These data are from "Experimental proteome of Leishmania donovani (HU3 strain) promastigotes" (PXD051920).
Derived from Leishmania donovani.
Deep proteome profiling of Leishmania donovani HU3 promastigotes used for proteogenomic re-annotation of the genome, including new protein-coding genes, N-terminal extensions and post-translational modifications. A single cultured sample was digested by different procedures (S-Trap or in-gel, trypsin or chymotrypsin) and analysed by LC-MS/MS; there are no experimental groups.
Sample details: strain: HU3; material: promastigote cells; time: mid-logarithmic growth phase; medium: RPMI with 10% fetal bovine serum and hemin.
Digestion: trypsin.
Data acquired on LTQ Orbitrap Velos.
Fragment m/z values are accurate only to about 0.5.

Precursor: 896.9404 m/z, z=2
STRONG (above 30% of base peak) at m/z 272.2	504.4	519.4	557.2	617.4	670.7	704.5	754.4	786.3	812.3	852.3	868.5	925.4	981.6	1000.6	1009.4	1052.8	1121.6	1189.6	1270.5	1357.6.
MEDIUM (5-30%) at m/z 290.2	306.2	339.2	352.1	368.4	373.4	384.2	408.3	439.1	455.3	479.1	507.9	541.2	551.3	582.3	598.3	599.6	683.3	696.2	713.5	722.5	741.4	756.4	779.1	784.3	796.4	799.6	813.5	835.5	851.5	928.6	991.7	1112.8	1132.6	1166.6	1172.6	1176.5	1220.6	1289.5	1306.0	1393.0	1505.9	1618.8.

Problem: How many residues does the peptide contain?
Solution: 16 residues.

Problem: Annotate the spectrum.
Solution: {"981.6": "y8", "1052.8": "y9", "868.5": "y7", "617.4": "y5", "754.4": "y6", "812.3": "b8", "504.4": "y4", "1189.6": "y10", "925.4": "b9", "272.2": "y2-H2O", "1289.5": "b12", "851.5": "y7-NH3", "1618.8": "b15", "384.2": "b4-H2O", "1176.5": "b11", "741.4": "b7", "1172.6": "y10-NH3", "290.2": "y2"}

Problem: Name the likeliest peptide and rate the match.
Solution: SQGESDHAINHITIDR
Confidence: very strong, 99%

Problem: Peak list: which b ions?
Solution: b7, b8, b9, b11, b12 and b15.

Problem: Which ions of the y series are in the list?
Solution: y2, y4, y5, y6, y7, y8, y9 and y10.